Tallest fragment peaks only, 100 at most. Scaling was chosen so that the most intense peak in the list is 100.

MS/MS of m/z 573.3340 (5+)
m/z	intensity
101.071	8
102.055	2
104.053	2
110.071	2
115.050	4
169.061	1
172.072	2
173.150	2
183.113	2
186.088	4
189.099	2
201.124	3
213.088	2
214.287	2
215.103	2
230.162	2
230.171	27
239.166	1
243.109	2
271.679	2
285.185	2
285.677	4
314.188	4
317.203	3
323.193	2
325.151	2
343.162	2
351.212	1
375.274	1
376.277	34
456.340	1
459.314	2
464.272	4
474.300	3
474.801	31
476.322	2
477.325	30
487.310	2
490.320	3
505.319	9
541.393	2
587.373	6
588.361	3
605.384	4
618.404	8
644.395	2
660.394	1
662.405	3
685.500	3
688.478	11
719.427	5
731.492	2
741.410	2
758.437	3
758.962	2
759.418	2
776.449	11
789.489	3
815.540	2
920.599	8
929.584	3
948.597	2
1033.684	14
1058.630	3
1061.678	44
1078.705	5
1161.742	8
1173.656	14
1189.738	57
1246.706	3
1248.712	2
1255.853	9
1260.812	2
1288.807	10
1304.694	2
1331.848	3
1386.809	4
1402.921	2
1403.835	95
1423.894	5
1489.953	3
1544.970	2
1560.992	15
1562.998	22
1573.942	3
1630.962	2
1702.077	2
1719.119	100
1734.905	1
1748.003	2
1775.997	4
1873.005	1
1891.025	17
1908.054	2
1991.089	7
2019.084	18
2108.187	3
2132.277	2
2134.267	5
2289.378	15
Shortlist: {"[TMT6plex]-K[TMT6plex]VENEDMNK[TMT6plex]DQILLEK[TMT6plex]": "high"}
Mods: a TMT 6/10/11-plex tag on the N-terminus, a TMT 6/10/11-plex tag on K1, a TMT 6/10/11-plex tag on K9 and a TMT 6/10/11-plex tag on K16
Formula: C114[13C]16H220N26[15N]4O38S
Precursor mass error: -0.3 ppm
Share of listed intensity explained: 21%
Bonds covered: 13 of 15
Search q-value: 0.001
Source protein: Septin-2 (SEPTIN2, Q15019)
Protein positions: 310-325
Organism: Homo sapiens
Measured neutral mass: 2861.634 Da
Assigned peaks:
* 101.071 = imm Q
* 102.055 = imm E
* 104.053 = imm M
* 230.171 = cleaved tag
* 376.277 = y1
* 487.310 = y2-H2O
* 505.319 = y2
* 618.404 = y3
* 731.492 = y4
* 759.418 = y15+++
* 815.540 = b3
* 929.584 = b4
* 1058.630 = b5
* 1173.656 = b6
* 1304.694 = b7
* 1748.003 = a9
* 1775.997 = b9
* 1873.005 = b10-H2O
* 1891.025 = b10
* 1991.089 = a11
* 2019.084 = b11

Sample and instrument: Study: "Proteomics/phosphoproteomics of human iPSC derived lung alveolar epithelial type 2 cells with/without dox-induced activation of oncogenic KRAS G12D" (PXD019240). This one is from Homo sapiens. Conditions of this sample: strain: iPSC line with NKX2-1 GFP and SFTPC tdTomato reporters; material: iPSC-derived alveolar epithelial type 2 cells; genotype: doxycycline-inducible KRAS G12D in AAVS1; extract: whole proteome; tmt mix: doxycycline vs vehicle. Proteins were cut into peptides with trypsin. Instrument for these spectra: Q Exactive HF-X. Fragments with a clear isotope pattern were recalculated as singly charged ions.